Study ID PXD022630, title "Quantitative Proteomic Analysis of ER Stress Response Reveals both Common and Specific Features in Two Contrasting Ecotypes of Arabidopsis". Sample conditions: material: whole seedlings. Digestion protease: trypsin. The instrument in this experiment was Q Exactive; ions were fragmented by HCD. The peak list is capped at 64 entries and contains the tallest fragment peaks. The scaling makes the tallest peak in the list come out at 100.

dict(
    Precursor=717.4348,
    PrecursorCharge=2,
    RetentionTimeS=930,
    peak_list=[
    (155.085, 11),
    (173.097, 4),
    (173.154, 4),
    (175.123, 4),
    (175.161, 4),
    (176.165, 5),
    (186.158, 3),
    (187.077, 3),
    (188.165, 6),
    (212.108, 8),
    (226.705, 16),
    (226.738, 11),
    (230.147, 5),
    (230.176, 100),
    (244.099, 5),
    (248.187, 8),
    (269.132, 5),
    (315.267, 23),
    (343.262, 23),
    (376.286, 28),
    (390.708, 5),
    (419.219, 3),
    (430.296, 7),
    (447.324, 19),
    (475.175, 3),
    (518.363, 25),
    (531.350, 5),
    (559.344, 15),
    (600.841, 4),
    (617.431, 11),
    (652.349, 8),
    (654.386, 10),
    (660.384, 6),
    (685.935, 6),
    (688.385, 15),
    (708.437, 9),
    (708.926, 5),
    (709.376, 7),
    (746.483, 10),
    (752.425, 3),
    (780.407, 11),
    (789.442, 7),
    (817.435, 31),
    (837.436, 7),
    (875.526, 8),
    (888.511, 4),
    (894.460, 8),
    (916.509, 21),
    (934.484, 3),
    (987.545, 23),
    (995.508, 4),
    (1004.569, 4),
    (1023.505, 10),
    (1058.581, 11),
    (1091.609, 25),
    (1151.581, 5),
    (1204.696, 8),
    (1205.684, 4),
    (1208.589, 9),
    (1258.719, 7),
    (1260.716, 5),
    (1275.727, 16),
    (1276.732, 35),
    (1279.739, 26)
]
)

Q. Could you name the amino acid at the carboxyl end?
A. K, that is, lysine.

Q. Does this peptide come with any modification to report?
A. Yes, this peptide has a TMT 6/10/11-plex tag on the N-terminus and a TMT 6/10/11-plex tag on K9.

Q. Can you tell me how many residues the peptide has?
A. The peptide is 9 residues long.

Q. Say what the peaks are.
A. y1 376.286; y2 447.324; y3 518.363; y4 617.431; y5 746.483; y6 875.526; y7 1004.569; y8 1091.609; b1 343.262; b2 430.296; b3 559.344; b4 688.385; b5 817.435; b6 916.509; b7 987.545; b8 1058.581; a1 315.267; a3 531.350; a4 660.384; a5 789.442; a6 888.511; precursor-H2O++ 708.437; precursor-NH3++ 708.926; internal SEEE 475.175; intact tag 230.176

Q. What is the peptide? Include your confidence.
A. [TMT6plex]-ISEEEVAAK[TMT6plex]
Posterior probability: 0.99

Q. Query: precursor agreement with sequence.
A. From the calculated m/z, 717.4162, an error of +25.9 ppm follows.

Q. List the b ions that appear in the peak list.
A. b1, b2, b3, b4, b5, b6, b7 and b8.

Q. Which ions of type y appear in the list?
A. y1, y2, y3, y4, y5, y6, y7 and y8.